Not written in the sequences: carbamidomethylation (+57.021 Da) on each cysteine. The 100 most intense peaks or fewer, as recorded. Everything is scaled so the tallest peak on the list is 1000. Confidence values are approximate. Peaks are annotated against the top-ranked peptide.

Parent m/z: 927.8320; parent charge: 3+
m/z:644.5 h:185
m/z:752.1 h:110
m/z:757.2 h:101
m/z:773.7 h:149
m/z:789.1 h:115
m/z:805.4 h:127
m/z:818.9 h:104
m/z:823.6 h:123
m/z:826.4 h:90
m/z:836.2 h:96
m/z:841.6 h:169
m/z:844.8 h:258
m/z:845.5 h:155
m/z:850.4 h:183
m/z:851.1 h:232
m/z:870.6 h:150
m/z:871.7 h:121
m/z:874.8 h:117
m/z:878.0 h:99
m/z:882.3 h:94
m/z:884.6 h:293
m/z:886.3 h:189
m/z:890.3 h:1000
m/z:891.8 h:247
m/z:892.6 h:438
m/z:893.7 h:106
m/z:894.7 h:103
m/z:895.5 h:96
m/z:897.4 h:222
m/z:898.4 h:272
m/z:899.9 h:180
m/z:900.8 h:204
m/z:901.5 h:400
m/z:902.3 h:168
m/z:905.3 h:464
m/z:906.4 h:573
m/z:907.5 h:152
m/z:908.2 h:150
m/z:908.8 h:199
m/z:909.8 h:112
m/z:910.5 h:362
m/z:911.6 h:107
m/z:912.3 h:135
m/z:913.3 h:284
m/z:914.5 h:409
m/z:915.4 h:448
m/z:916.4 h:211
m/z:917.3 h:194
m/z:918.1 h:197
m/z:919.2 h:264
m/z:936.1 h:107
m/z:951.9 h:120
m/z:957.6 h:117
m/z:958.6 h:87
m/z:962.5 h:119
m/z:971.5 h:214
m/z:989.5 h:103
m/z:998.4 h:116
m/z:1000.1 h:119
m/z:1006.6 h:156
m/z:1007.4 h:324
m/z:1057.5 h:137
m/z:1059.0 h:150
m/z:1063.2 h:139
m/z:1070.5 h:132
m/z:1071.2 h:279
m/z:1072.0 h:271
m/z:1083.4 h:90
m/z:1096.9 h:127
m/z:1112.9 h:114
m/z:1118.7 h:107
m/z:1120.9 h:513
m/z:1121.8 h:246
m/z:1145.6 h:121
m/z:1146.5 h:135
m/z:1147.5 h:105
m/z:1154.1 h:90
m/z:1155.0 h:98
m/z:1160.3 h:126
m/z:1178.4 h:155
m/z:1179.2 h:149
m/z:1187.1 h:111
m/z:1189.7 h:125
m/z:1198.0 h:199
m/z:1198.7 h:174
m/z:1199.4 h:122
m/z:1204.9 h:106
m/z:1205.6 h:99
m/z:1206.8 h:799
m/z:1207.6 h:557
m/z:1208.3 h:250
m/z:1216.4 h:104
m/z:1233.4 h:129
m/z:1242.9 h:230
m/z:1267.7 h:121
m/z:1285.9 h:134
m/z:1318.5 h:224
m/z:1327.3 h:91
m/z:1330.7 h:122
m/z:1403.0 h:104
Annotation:
  890.3 y26^3
  1206.8 y23^2
  1120.9 y21^2
  914.5 y17^2
  1071.2 y20^2
  644.5 y5
  1006.6 y19^2
  1178.4 y22^2
  1285.9 y25^2
  1330.7 y12
  1145.6 y10
  1267.7 b14
  957.6 y8
  818.9 b18^2
  958.6 y8 M+1
First choice: GGPSAGDVEAIKNAIANASTLAEVERLK, probability 99%
PTMs: none
Theoretical neutral mass: 2780.4668 Da
Error: +2.6 ppm
Protein match: U2 small nuclear ribonucleoprotein A' (Snrpa1, P57784)
Observed mass: 2780.474 Da

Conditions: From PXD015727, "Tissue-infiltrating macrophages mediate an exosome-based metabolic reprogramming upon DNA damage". Source species: Mus musculus. Cleaved with trypsin. Data acquired on LTQ Orbitrap. Fragment tolerance: 0.5 m/z.